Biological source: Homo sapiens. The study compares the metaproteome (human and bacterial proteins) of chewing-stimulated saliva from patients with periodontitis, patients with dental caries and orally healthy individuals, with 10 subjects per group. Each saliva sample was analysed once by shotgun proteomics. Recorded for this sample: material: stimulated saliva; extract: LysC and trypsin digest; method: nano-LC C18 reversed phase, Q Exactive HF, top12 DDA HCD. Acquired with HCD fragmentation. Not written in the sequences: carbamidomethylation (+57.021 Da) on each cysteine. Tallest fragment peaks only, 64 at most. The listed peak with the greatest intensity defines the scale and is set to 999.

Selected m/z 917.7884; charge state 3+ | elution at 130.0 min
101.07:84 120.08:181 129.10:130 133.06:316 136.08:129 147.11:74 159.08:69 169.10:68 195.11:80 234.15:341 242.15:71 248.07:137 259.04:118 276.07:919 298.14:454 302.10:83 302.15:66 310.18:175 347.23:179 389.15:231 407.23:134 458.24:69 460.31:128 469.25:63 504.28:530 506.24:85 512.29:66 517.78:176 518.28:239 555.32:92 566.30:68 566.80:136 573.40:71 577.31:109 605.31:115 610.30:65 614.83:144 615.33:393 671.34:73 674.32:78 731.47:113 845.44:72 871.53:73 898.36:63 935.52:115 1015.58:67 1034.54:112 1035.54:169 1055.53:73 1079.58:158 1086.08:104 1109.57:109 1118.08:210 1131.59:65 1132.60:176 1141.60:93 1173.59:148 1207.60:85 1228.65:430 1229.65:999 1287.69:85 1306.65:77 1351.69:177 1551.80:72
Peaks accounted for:
ion	m/z
y1 +K	147.11
y2 +S	234.15
y3 +I	347.23
y4 +L	460.31
y5 +L	573.40
y7 +GT	731.47
y9 +GM(ox)	935.52
y11 +GS	1079.58
y15	1351.69
y17 +SL	1551.80
y23^2+	1118.08
b2 +DC	276.07
b3 +L	389.15
y1-H2O	129.10
y9-CH4SO	871.53
y11-CH4SO	1015.58
y15-CH4SO	1287.69
y23-CH4SO^2+	1086.08
y23-NH3^2+	1109.57
y24-NH3^2+	1173.59
y25-H2O^2+	1229.65
a2	248.07
internal-GT	159.08
internal-LQ	242.15
imm(Q)	101.07
imm(F)	120.08
Top candidate: DCLQGFQLTHSLGGGTGSGM(ox)GTLLISK, 0.50; else DCLQGFQLTHSLGGGTGSGM(ox)GTLLLSK, 0.50
Measured neutral mass: 2750.343 Da
Probable co-eluting peptide: FGPGFVPPPPPPPYGPGR/2 at m/z 916.98, with b3 302.15, b5 506.24, b6 605.31, y10 1034.54, y11 1131.59, y12 1228.65